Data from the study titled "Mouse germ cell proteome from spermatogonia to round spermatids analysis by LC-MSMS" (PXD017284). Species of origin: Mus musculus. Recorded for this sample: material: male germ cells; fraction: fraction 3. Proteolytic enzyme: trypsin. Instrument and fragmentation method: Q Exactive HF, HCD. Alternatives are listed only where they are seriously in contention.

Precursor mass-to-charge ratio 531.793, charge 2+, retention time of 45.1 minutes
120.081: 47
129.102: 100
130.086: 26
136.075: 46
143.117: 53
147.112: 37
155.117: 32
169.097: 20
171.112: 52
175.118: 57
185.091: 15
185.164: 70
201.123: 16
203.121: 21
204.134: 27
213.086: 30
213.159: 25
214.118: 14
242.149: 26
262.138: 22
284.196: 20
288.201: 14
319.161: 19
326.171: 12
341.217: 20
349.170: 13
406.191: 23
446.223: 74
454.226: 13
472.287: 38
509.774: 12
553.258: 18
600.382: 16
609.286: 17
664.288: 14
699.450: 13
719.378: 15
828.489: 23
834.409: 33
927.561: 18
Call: VLQLYPSN[Deamidated]K - 0.99
Mods: deamidation on N8 | Molecular formula: C49H79N11O15 | Calculated monoisotopic mass: 1061.5757 Da | Intensity explained: 39% | Protein's organism: Mus musculus | Measured neutral mass: 1061.571 Da | Residues the ladder does not order: V1-L2
Peak labels: 129.102 is y1-H2O | 130.086 is y1-NH3 | 136.075 is imm(Y) | 147.112 is y1 | 185.164 is a2 | 213.159 is b2 | 262.138 is y2 | 341.217 is b3 | 349.170 is y3 | 446.223 is y4 | 609.286 is y5